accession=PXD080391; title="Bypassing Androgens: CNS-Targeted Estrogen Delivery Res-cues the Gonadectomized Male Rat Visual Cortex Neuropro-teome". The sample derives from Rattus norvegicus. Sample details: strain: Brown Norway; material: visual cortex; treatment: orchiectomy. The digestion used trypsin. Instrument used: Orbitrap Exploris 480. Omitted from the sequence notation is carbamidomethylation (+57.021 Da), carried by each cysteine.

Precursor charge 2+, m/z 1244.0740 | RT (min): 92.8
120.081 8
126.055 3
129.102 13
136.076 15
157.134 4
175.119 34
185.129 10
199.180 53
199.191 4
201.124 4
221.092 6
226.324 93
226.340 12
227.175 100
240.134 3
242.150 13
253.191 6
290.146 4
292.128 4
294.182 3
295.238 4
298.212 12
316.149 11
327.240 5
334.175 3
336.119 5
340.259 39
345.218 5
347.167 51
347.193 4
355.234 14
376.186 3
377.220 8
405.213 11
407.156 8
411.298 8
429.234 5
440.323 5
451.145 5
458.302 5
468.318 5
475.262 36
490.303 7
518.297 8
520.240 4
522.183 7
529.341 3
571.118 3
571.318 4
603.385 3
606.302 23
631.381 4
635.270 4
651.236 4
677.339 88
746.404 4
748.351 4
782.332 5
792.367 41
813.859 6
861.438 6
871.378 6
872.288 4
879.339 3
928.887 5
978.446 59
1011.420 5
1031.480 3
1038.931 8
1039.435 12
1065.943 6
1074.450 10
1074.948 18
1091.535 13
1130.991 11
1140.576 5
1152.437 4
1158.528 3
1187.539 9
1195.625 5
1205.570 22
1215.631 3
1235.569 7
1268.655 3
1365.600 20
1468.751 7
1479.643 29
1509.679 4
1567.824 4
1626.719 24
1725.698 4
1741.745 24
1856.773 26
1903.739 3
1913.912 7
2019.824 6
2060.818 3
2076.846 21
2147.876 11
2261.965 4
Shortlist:
* LLLAGYDDFNCNIWDAMKGDR (99%)
Modifications: only the fixed ones | Calculated mass: 2486.1359 Da | Error: -1.0 ppm | Bond coverage: 20 of 20 | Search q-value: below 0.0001 | From protein: Guanine nucleotide-binding protein G(I)/G(S)/G(T) subunit beta-2 (Gnb2, P54313) | Protein positions: 284-304 | Neutral mass: 2486.133 Da
Annotated peaks:
- imm F, 120.081
- imm Y, 136.076
- internal LA-CO, 157.134
- y1, 175.119
- internal LA, 185.129
- a2, 199.180
- internal GY, 221.092
- b2, 227.175
- internal LAG, 242.150
- y2, 290.146
- internal AGY, 292.128
- internal LLA, 298.212
- internal GYD, 336.119
- b3, 340.259
- y3, 347.167
- internal LLAG, 355.234
- internal LAGY, 405.213
- internal AGYD, 407.156
- b4, 411.298
- a5, 440.323
- internal GYDD, 451.145
- b5, 468.318
- y4, 475.262
- a6, 603.385
- y5, 606.302
- b6, 631.381
- y6, 677.339
- b7, 746.404
- y7, 792.367
- y13^2, 813.859
- b8, 861.438
- y14^2, 871.378
- y15^2, 928.887
- y8, 978.446
- y17^2, 1038.931
- y17^2 13C, 1039.435
- y18-NH3^2, 1065.943
- y18^2, 1074.450
- y18^2 13C, 1074.948
- y9, 1091.535
- y19^2, 1130.991
- y20^2, 1187.539
- y10, 1205.570
- p-NH3^2, 1235.569
- y11, 1365.600
- y12, 1479.643
- y13, 1626.719
- y14, 1741.745
- y15, 1856.773
- y16, 2019.824
- y17, 2076.846
- y18, 2147.876